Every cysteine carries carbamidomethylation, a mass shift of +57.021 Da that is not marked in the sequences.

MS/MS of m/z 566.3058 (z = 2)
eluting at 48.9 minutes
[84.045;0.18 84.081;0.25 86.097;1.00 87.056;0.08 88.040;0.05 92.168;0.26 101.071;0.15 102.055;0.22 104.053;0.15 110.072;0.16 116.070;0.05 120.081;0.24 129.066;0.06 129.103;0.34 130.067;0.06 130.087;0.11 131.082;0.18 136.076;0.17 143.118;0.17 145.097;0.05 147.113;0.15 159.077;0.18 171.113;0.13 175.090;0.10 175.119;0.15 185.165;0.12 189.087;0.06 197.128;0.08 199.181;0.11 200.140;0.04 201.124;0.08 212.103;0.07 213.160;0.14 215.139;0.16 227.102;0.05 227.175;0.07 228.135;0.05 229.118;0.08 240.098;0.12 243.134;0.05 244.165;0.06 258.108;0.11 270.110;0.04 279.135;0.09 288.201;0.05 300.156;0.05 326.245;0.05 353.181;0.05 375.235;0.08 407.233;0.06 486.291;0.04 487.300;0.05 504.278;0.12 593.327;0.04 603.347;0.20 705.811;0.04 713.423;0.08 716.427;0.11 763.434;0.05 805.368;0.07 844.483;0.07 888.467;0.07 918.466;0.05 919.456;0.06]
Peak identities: {"175.119": "y1", "288.201": "y2", "375.235": "y3", "504.278": "y4", "603.347": "y5", "716.427": "y6", "844.483": "y7", "159.077": "b2", "270.110": "b3-H2O", "131.082": "a2", "84.045": "immonium E-H2O", "86.097": "immonium L/I", "101.071": "immonium Q", "102.055": "immonium E"}
Peptide call: SAEQIVESIR
Confidence: confident, 99%
PTMs: none
Elemental formula: C47H82N14O18
Mass error: +3.4 ppm
Bonds covered: 8 of 9
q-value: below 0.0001
Taxon: Mus musculus
Precursor neutral mass: 1130.597 Da
Order taken from the database: S1-A2

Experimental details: The biological source of the sample is Mus musculus. Sample details: material: brain tryptic digest; dose: 100 ng peptide injected. Protease: trypsin. Instrument used: Q Exactive. Fragmentation used: HCD.